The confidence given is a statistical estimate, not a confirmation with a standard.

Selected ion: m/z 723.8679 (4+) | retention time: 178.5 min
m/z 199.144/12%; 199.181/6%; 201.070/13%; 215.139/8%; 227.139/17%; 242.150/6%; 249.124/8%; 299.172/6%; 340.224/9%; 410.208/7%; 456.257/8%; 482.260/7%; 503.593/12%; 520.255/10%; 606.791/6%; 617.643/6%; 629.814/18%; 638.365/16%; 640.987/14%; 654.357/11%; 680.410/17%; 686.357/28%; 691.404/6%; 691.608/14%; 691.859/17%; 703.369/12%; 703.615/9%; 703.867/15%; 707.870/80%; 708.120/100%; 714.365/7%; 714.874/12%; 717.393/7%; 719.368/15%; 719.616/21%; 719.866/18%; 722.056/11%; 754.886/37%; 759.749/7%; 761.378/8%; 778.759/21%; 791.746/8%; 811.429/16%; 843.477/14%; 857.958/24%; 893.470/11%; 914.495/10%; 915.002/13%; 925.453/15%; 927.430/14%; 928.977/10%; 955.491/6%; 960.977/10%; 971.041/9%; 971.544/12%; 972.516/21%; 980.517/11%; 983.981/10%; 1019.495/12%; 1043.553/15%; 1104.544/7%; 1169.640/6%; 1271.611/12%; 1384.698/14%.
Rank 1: ELRPLAYEAC[Nethylmaleimide]LHLLRPQEDM[Oxidation]PTR
Assignment confidence: fairly high, 90%
Monoisotopic mass: 2891.4422 Da | Intensity explained: 61% | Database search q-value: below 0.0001 | Neutral mass: 2891.442 Da | Residues the ladder does not order: L2-A6, L14-D19, M20-R23
Fragment assignments: a2 (215.139); y4-CH4SO (456.257); y12+++ (503.593); y4 (520.255); y10++ (629.814); y15+++ (640.987); y11-CH4SO++ (654.357); b6 (680.410); y11++ (686.357); y22++++ (691.608); y22++++ 13C (691.859); parent-CH4SO++++ (707.870); parent-CH4SO++++ 13C (708.120); parent-H2O++++ (719.368); parent-NH3++++ (719.616); parent-NH3++++ 13C (719.866); y12++ (754.886); b12++ (761.378); b19+++ (791.746); y13++ (811.429); b7 (843.477); y14++ (925.453); y15-CH4SO++ (928.977); b8-NH3 (955.491); y15++ (960.977); b8 (972.516); b9 (1043.553); b10 (1271.611); b11 (1384.698)

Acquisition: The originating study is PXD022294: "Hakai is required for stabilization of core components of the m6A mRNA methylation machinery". This sample is of Drosophila melanogaster origin. Sample details: strain: S2R+; material: cells; genotype: control knockdown (lacZ dsRNA). Proteins were digested with trypsin. Instrument: Q Exactive Plus (fragmentation by HCD).